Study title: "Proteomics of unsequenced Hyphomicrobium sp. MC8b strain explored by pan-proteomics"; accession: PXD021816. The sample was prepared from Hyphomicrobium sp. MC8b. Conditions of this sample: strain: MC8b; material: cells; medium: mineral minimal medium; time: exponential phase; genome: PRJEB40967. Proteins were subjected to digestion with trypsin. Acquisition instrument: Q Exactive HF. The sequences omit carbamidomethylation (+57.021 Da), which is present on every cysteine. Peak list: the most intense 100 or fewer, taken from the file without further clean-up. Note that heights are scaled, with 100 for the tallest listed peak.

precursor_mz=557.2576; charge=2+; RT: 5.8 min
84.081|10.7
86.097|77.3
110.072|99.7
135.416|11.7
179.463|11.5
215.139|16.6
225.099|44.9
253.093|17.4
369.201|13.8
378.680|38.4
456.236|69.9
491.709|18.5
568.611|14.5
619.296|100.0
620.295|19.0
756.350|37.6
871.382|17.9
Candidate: LEDHYSHGR
Estimated confidence: confident
Calculated mass: 1112.4999 Da
Error: +0.7 ppm
Explained intensity: 92%
Backbone bonds with an ion: 5 of 8
Measured neutral mass: 1112.501 Da
Labelled peaks:
- 619.296: y5+
- 110.072: imm H
- 86.097: imm L/I
- 456.236: y4+
- 225.099: int. SH
- 378.680: y6++
- 756.350: y6+
- 620.295: y5+ M+1
- 491.709: y8-H2O++
- 871.382: y7+
- 253.093: int. DH
- 215.139: a2+
- 369.201: y3+